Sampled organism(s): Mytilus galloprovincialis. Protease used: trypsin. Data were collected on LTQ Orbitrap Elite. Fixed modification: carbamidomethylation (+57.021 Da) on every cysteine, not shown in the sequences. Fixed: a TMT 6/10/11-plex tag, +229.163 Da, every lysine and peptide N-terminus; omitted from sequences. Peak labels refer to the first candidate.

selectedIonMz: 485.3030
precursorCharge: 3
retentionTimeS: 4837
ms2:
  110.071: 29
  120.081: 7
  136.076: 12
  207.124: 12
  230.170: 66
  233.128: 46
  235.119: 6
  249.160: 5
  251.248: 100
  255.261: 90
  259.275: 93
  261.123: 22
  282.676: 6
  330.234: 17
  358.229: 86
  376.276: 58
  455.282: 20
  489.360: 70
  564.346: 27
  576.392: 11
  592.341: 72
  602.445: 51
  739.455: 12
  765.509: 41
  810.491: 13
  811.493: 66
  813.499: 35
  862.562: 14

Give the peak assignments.
376.276  y1
489.360  y2
602.445  y3
765.509  y4
862.562  y5
358.229  b1
455.282  b2
592.341  b3
330.234  a1
564.346  a3
207.124  int(PH-CO)
233.128  int(PY-CO)
235.119  int(PH)
261.123  int(PY)
110.071  imm(H)
136.076  imm(Y)
230.170  intact tag

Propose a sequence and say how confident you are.
QPHPYILK
Reliability: very high